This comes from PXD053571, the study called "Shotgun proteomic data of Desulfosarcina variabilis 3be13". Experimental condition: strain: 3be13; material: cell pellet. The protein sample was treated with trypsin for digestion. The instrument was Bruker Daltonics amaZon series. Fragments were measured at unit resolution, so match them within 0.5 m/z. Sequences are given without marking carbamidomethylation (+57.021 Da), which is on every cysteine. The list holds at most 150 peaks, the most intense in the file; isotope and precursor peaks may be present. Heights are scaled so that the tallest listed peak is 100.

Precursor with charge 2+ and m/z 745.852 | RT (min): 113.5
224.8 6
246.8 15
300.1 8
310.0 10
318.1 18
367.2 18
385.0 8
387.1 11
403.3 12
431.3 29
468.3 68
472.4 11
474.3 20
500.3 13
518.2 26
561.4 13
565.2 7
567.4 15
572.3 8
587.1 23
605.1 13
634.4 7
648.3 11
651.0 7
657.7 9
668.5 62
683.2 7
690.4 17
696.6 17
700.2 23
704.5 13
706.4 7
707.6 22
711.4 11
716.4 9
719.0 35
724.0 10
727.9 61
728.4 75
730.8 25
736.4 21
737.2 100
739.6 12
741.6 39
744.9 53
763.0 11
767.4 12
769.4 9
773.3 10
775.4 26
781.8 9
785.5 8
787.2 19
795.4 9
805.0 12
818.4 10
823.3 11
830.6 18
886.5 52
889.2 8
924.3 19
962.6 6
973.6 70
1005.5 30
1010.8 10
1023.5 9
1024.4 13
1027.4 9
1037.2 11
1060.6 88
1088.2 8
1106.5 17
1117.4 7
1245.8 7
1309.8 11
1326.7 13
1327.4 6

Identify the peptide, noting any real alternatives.
MDALSSMSTVTGYK, probability 0.99

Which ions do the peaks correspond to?
300.1	b3-H2O
318.1	b3
367.2	y3
403.3	a4
431.3	b4
468.3	y4
500.3	b5-H2O
518.2	b5
567.4	y5
668.5	y6
736.4	b7
737.2	prec-H2O++
795.4	a8
823.3	b8
886.5	y8
924.3	b9
973.6	y9
1005.5	b10-H2O
1023.5	b10
1060.6	y10
1106.5	b11-H2O
1326.7	b13-H2O

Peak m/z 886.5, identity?
The ion y8 gives the peak at m/z 886.5; it corresponds to the last 8 residues (MSTVTGYK), charge 1+.